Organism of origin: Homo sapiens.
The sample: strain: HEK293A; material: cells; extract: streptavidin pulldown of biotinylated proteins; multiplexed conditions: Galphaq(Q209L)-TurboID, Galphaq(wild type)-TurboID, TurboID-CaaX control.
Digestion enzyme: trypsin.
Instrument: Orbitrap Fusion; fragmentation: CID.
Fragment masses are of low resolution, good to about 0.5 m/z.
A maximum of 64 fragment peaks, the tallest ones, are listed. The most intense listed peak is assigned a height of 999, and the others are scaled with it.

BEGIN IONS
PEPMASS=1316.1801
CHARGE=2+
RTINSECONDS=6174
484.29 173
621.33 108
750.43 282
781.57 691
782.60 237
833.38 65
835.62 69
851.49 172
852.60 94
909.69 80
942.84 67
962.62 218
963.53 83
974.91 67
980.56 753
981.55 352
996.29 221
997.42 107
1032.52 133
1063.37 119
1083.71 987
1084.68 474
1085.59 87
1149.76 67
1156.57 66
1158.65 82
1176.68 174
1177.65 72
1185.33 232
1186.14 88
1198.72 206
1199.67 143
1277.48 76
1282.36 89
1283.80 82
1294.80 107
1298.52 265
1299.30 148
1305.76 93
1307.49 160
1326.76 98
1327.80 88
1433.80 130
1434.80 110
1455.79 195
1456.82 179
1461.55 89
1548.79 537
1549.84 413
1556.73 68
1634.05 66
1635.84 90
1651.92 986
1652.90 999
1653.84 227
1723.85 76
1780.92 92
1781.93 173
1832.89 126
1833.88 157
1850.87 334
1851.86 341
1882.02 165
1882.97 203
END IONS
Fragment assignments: 484.29 -> y4, 621.33 -> b4, 750.43 -> b5, 781.57 -> y7, 782.60 -> y7 M+1, 833.38 -> b6-H2O, 851.49 -> b6, 852.60 -> b6 M+1, 909.69 -> y8, 962.62 -> b7-H2O, 963.53 -> b7-H2O M+1, 980.56 -> b7, 981.55 -> b7 M+1, 1032.52 -> y19-H2O++, 1083.71 -> y10, 1084.68 -> y10 M+1, 1158.65 -> b9-H2O, 1176.68 -> b9, 1177.65 -> b9 M+1, 1198.72 -> y11, 1199.67 -> y11 M+1, 1305.76 -> b10, 1307.49 -> p-H2O++, 1326.76 -> y12, 1327.80 -> y12 M+1, 1433.80 -> b11, 1434.80 -> b11 M+1, 1455.79 -> y13, 1456.82 -> y13 M+1, 1548.79 -> b12, 1549.84 -> b12 M+1, 1634.05 -> y15-H2O, 1635.84 -> b13, 1651.92 -> y15, 1652.90 -> y15 M+1, 1780.92 -> y16, 1832.89 -> b15-H2O, 1833.88 -> b15-NH3, 1850.87 -> b15, 1851.86 -> b15 M+1, 1882.02 -> y17, 1882.97 -> y17 M+1
Putative IDs:
#1 (tmtpro)-SGTAETEPVEQDSSQPSLPLVR (0.99)
Precursor error: +3.7 ppm | Explained intensity: 81% | Bonds covered: 12 of 21 | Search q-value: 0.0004 | From protein: TP53-binding protein 1 (TP53BP1, Q12888) | Location: 818-839 | Species: Homo sapiens | Order not shown by the fragments: S1-A4, P8-V9, P16-L18, P19-R22